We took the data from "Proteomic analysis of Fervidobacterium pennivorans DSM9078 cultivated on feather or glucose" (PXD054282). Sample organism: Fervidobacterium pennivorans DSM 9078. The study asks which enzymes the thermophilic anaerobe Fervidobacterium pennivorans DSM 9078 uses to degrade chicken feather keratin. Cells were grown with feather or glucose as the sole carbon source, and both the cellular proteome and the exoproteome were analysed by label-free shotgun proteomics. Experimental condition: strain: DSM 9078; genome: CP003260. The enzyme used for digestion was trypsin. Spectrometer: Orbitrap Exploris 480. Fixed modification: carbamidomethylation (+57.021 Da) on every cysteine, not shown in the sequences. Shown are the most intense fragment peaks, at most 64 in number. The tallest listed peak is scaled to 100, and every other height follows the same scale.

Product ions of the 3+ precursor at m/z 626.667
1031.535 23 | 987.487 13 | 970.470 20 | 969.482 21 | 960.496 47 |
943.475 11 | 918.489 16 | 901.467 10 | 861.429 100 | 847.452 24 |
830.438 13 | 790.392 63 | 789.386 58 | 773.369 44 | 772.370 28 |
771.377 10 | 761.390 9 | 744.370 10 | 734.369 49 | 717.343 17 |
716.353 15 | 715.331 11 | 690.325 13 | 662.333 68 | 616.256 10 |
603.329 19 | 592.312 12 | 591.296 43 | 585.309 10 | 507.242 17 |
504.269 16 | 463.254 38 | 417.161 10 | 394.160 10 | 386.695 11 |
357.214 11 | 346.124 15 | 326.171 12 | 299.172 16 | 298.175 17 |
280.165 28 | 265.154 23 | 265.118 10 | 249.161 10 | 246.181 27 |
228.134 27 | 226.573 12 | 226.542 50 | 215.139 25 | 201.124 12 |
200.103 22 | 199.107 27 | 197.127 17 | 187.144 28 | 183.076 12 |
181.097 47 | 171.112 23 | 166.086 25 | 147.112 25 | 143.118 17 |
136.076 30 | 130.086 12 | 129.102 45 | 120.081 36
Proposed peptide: LTEYINLAVAQASEEVK
Match probability: 0.99
Modified residues: none; Chemical formula: C83H136N20O29; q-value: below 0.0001; From protein: Uncharacterized protein (Ferpe_1377, H9UD60); Residues: 138-154; Observed mass: 1876.979 Da
Peak assignments: 861.429 = y8; 662.333 = y6; 790.392 = y7; 734.369 = b6; 960.496 = y9; 129.102 = y1-18; 773.369 = y7-17; 591.296 = y5; 136.076 = imm(Y); 187.144 = a2; 228.134 = int. IN; 246.181 = y2; 215.139 = b2; 147.112 = y1; 847.452 = b7; 171.112 = int. AV; 1031.535 = y10; 200.103 = int. AQ; 197.127 = b2-18; 143.118 = int. AV-28; 507.242 = b4; 717.343 = b6-17; 299.172 = int. NLA; 918.489 = b8; 504.269 = y4; 716.353 = b6-18; 346.124 = int. SEE; 326.171 = b3-18; 130.086 = y1-17; 386.695 = y7-18^2; 357.214 = y3-18; 943.475 = y9-17; 417.161 = int. ASEE; 394.160 = int. TEY; 901.467 = b8-17